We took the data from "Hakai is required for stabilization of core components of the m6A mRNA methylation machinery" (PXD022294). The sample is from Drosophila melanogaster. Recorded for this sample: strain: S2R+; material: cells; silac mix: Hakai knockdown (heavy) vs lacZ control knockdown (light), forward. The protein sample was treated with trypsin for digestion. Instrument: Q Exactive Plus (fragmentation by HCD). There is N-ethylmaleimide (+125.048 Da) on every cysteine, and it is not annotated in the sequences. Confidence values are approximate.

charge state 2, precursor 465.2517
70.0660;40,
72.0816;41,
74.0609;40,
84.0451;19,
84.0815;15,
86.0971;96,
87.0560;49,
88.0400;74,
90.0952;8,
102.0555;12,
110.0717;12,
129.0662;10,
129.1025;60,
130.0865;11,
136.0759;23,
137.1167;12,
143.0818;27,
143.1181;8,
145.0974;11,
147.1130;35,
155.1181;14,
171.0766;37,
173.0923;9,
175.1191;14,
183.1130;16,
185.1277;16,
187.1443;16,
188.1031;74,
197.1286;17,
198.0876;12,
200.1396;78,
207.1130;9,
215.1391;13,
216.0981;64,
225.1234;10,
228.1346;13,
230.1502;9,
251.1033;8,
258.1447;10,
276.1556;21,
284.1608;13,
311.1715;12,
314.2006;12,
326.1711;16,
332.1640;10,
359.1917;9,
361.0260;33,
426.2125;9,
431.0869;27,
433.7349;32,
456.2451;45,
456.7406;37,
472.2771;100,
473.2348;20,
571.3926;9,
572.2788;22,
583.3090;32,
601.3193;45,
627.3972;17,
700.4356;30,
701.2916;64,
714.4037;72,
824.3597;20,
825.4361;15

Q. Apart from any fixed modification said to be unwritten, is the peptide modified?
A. No.

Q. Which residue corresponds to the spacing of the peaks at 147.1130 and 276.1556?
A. The gap amounts to 129.0426; the matching residue is glutamate (E) at residue mass 129.0426.

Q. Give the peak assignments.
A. y(1)+ = 147.11; y(2)+ = 276.16; y(4)+ = 472.28; y(5)+ = 601.32; y(6)+ = 714.40; b(2)+ = 216.10; y(1)-H2O+ = 129.10; y(1)-NH3+ = 130.09; y(2)-H2O+ = 258.14; y(5)-H2O+ = 583.31; b(2)-H2O+ = 198.09; b(3)-H2O+ = 311.17; a(1)+ = 87.06; a(2)+ = 188.10; parent-H2O++ = 456.25; parent-NH3++ = 456.74; internal TL-CO = 187.14; internal PV = 197.13; internal TL = 215.14; internal EPV = 326.17; immonium P = 70.07; immonium V = 72.08; immonium T = 74.06; immonium E-H2O = 84.05; immonium K-NH3 = 84.08; immonium L/I = 86.10; immonium E = 102.06

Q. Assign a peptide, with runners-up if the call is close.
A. NTLEPVEK [99%]

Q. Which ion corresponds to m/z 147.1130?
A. The ion at m/z 147.1130 is y(1)+, corresponding to the last residue (K), charge 1+.

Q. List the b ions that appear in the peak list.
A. b2.

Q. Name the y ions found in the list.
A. y1, y2, y4, y5 and y6.